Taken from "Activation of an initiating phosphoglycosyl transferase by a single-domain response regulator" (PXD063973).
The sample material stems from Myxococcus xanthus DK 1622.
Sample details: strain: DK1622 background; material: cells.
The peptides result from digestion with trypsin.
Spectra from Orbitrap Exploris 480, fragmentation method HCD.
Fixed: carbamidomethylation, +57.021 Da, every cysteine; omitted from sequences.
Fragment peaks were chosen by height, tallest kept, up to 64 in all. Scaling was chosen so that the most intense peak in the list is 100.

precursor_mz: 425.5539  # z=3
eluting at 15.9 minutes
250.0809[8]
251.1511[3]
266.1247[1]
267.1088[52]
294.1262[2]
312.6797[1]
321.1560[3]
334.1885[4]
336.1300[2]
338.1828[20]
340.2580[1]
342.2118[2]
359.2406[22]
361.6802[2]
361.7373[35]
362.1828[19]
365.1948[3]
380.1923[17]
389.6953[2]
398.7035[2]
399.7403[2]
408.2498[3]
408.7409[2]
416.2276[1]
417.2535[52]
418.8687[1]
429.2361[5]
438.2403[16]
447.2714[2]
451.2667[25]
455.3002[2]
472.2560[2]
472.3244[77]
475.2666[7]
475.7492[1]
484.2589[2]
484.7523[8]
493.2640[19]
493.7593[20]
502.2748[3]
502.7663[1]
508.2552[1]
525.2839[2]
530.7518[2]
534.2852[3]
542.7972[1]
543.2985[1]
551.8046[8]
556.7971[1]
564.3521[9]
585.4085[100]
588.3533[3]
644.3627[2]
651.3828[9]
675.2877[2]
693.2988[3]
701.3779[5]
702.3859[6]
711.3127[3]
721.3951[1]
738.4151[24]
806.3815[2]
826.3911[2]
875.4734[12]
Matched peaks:
338.1828  y(2)
451.2667  y(3)
564.3521  y(4)
651.3828  y(5)
738.4151  y(6)
875.4734  y(7)
438.2403  y(7)^2
502.2748  y(8)^2
551.8046  y(9)^2
711.3127  b(7)
321.1560  y(2)-NH3
721.3951  y(6)-NH3
429.2361  y(7)-H2O^2
493.2640  y(8)-H2O^2
493.7593  y(8)-NH3^2
542.7972  y(9)-H2O^2
693.2988  b(7)-H2O
806.3815  b(8)-H2O
365.1948  internal VQH
543.2985  y(9)-H2O^2 isotope
Candidate sequences:
* GDVQHSSLLYR, probability 0.99
Elemental formula: C55H87N17O18
Calculated mass: 1273.6415 Da
Explained intensity: 29%
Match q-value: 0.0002
Source protein: Lipoprotein (MXAN_6225, Q1CZ17)
Position in protein: 321-331
Taxon: Myxococcus xanthus
Precursor neutral mass: 1273.640 Da